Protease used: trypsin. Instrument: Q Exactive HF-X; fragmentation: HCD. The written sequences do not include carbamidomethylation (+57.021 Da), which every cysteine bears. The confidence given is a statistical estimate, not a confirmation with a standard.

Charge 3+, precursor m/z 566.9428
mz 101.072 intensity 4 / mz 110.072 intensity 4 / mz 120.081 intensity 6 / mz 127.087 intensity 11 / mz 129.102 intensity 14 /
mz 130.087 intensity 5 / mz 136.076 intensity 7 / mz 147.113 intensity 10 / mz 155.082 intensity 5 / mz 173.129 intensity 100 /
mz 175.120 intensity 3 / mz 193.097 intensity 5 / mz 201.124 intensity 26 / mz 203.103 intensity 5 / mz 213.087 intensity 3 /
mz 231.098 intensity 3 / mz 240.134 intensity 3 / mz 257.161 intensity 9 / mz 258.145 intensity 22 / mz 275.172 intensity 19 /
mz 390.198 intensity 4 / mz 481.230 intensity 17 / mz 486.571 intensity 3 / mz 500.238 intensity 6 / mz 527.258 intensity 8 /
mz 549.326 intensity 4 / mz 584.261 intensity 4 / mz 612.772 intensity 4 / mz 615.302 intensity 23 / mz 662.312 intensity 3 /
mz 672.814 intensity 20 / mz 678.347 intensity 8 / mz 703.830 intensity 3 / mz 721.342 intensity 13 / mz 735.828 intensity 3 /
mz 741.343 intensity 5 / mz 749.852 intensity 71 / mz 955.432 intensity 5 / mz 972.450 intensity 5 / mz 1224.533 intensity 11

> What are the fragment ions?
{"imm. Q": 101.07, "int GP-CO": 127.09, "y1-H2O": 129.10, "y1-NH3": 130.09, "y1": 147.11, "int GP": 155.08, "a2": 173.13, "b2": 201.12, "int PD": 213.09, "b3-H2O": 240.13, "y2-H2O": 257.16, "b3": 258.15, "y2": 275.17, "y3": 390.20, "y12+++": 481.23, "y13+++": 500.24, "y10++": 615.30, "y11++": 672.81, "b13-H2O++": 703.83, "y12++": 721.34, "y13-NH3++": 741.34, "y13++": 749.85, "y8": 972.45}

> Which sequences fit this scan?
SLGPDTRPPECVDQK
Probability: 0.99